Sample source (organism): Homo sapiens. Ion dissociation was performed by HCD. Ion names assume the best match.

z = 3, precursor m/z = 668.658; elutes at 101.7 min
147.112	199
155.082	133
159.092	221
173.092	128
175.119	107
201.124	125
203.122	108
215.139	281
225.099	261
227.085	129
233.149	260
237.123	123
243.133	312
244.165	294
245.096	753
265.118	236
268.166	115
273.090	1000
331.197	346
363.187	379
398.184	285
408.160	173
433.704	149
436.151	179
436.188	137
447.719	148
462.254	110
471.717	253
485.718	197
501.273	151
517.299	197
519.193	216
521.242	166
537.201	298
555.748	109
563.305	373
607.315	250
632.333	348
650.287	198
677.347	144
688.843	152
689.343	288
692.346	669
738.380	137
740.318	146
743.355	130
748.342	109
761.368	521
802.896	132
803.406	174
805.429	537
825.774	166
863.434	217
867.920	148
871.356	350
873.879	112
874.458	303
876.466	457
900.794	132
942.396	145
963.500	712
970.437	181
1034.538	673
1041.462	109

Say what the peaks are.
y9 at 963.500; y10 at 1034.538; y6 at 692.346; y7 at 805.429; y8 at 876.466; y3 at 363.187; y5 at 563.305; b7 at 871.356; b2 at 225.099; y1 at 147.112; b8(2+) at 485.718; b8 at 970.437; b9(2+) at 521.242; y13-17(2+) at 688.843; b6 at 740.318; b7(2+) at 436.188; y3-18(2+) at 173.092; y4 at 462.254; b10-18(2+) at 555.748; b9 at 1041.462

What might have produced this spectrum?
SHKEEEMVASALETVSEK, very strong

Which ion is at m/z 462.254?
The peak at m/z 462.254 is assigned to y4, which represents the last 4 residues (VSEK), charge 1+.

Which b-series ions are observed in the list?
b2, b6, b7, b8 and b9.